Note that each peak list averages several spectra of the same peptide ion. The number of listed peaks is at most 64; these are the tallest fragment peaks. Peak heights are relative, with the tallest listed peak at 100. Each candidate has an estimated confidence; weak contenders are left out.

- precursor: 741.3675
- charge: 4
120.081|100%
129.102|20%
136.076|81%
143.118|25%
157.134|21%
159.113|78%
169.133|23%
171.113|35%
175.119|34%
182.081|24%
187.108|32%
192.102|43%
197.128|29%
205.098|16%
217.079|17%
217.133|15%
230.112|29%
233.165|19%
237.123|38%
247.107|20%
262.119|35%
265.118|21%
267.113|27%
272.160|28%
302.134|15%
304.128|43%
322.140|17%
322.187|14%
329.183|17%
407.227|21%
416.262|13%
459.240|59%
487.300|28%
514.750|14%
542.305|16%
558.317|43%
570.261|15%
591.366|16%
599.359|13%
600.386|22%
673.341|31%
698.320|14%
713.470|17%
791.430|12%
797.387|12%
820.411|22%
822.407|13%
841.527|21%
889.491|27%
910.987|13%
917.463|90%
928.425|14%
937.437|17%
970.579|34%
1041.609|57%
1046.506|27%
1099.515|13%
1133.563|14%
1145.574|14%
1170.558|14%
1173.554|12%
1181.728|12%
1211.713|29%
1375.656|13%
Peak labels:
mz,ion
120.081,imm. F
136.076,imm. Y
175.119,y1
237.123,a2
247.107,b2-H2O
265.118,b2
272.160,internal TGL
304.128,b3-H2O
322.140,b3
322.187,y2
514.750,y8-H2O 2+
558.317,y4
673.341,y5
820.411,y6
917.463,y7
1046.506,y8
1145.574,y9
1375.656,y11
Leading candidate: YTGLALFNSANGHLQTEVEPFDVHFR (90%)
Mods: none; Calculated monoisotopic mass: 2961.4410 Da; Species: Escherichia coli

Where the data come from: Organism of origin: Escherichia coli. The method of fragmentation was HCD.